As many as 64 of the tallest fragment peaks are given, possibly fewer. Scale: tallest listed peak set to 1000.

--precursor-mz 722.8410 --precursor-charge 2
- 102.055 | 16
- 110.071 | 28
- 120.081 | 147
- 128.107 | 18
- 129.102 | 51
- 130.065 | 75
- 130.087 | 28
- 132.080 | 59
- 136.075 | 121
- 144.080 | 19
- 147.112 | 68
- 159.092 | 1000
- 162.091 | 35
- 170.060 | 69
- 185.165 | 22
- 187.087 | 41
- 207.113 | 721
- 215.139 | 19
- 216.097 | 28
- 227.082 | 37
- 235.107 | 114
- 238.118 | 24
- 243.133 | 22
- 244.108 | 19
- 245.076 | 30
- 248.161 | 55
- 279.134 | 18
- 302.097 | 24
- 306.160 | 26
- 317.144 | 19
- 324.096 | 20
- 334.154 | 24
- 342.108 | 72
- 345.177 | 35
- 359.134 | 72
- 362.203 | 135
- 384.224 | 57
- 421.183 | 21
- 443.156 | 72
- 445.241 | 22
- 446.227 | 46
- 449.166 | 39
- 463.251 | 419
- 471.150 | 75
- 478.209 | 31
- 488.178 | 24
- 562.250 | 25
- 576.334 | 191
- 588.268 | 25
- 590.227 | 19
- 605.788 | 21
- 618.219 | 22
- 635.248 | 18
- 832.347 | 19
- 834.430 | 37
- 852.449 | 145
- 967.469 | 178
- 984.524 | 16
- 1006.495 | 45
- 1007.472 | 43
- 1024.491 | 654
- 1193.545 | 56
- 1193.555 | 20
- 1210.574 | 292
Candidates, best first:
* SFWGDEFITNTK 99%
Modified residues: none | Chemical formula: C67H93N15O21 | Monoisotopic mass: 1443.6670 Da | Taxon: Flavobacterium johnsoniae | Observed mass: 1443.667 Da
Matched peaks:
imm. W: 159.092
a2: 207.113
y9: 1024.491
y4: 463.251
y10: 1210.574
y5: 576.334
y8: 967.469
imm. F: 120.081
y7: 852.449
y3: 362.203
b2: 235.107
int(WGD): 359.134
y1: 147.112
y10-17: 1193.545
y2: 248.161
y1-18: 129.102
y4-17: 446.227
y9-18: 1006.495
y9-17: 1007.472
int(GDEF): 449.166
y7-18: 834.430
y3-17: 345.177
b4: 478.209
int(DE): 245.076
int(TN): 216.097
y1-17: 130.087
int(FW-28): 306.160
int(FW): 334.154
int(GDE): 302.097
int(WGDE): 488.178
y4-18: 445.241
y10^2: 605.788
b3: 421.183
int(IT): 215.139
int(WG): 244.108
int(TNT): 317.144
imm. E: 102.055

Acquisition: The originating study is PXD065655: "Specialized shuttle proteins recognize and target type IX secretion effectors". The analysed material came from Flavobacterium johnsoniae. Conditions of this sample: strain: CJ1827 (streptomycin-resistant derivative of ATCC 17061); material: cell lysate; medium: Casitone Yeast Extract (CYE); extract: anti-GFP co-immunoprecipitation after DSSO cross-linking. Proteolysis was carried out with trypsin. Data acquired on Q Exactive Plus. The peak lists were processed by MaxQuant, which moves fragments of known charge to their 1+ m/z.